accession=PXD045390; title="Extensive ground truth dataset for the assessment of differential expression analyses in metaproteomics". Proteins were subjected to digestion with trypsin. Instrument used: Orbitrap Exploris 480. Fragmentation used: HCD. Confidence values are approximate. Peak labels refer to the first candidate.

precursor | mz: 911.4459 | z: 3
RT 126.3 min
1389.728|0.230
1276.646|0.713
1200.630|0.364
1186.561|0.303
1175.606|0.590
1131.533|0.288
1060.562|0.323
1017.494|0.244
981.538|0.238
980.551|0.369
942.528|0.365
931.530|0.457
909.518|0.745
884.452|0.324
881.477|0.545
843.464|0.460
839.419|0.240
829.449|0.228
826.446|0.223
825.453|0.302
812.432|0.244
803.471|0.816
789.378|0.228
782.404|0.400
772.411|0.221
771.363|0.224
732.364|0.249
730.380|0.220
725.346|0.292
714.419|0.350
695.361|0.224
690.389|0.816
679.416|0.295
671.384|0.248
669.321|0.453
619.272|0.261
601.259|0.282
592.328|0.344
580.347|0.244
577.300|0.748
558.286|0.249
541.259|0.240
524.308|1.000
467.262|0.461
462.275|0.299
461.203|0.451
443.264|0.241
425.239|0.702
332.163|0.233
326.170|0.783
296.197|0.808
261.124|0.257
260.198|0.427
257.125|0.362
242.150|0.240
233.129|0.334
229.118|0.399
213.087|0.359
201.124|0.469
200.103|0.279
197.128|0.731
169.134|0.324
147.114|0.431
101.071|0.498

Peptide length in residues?
Number of residues: 25.

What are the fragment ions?
ion	m/z
immonium Q	101.071
y(1)	147.114
y(2)	260.198
PDL internal	326.170
PYA internal	332.163
PYAE internal	461.203
y(4)	462.275
y(5)	577.300
b(6)-H2O	601.259
b(6)	619.272
y(6)	690.389
y(12)²⁺	695.361
b(7)	732.364
b(8)-H2O	771.363
b(8)	789.378
y(7)	803.471
b(9)-H2O	884.452
y(8)	931.530
b(10)	1017.494
y(9)	1060.562
b(11)	1131.533
y(10)	1175.606
y(11)	1276.646
y(12)	1389.728

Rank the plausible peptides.
  GTPYAELGLDNPDLTDEQLLDAMLK: 99%

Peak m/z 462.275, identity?
m/z 462.275 = y(4); the last 4 residues (AMLK), charge 1+.

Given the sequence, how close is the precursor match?
The mass error is -3.8 ppm, as the calculated m/z is 911.4494.

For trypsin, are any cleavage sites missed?
The peptide contains none.

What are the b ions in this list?
b6, b7, b8, b10 and b11.